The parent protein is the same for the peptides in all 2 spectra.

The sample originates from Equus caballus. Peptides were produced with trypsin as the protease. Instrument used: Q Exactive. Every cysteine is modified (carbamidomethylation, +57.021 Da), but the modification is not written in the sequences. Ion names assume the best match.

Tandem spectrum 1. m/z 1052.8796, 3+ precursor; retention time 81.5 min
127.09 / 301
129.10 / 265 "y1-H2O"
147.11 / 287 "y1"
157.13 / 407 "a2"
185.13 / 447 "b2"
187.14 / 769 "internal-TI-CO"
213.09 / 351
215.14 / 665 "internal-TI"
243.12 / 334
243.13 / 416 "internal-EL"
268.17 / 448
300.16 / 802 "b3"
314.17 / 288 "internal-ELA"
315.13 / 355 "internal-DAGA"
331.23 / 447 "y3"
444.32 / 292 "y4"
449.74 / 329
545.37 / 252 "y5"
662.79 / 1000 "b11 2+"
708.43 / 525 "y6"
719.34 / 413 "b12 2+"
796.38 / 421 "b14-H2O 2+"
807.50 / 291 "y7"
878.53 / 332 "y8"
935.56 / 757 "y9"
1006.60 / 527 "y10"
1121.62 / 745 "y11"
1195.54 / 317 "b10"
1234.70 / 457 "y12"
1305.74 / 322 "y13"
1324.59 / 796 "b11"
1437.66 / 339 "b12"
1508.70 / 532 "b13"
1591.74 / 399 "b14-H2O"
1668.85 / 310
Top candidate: LADLMEQHQEELATIEALDAGAVYTLALK
ID confidence: 0.99

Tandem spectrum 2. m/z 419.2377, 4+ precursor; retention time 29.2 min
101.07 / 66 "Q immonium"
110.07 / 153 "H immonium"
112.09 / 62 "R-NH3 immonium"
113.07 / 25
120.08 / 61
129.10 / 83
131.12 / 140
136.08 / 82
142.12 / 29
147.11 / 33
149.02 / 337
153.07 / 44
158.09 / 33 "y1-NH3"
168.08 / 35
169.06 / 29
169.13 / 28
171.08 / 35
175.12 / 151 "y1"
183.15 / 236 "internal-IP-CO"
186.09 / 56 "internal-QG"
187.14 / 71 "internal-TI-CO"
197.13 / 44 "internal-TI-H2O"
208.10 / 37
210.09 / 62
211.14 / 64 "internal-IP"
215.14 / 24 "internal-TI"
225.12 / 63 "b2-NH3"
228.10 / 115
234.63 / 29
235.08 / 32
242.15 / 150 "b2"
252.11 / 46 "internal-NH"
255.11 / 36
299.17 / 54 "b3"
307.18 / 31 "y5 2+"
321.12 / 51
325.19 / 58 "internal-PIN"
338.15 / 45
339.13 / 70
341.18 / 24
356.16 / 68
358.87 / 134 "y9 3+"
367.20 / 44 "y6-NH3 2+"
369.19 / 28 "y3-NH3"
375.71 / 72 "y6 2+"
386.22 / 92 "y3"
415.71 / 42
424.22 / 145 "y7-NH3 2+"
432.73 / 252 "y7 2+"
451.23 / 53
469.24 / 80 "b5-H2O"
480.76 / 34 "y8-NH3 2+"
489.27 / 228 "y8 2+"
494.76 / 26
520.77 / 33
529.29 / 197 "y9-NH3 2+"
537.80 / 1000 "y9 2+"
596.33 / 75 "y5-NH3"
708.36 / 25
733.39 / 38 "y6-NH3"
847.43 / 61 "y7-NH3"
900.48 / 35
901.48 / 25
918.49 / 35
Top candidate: IQGSTIPINHARPNR
ID confidence: 0.99

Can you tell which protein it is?
10-formyltetrahydrofolate dehydrogenase (ALDH1L1, H9H007).

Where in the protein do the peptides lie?
LADLMEQHQEELATIEALDAGAVYTLALK (504-532), IQGSTIPINHARPNR (552-566).

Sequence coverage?
The coverage comes to 44 of 914 residues, or 5%.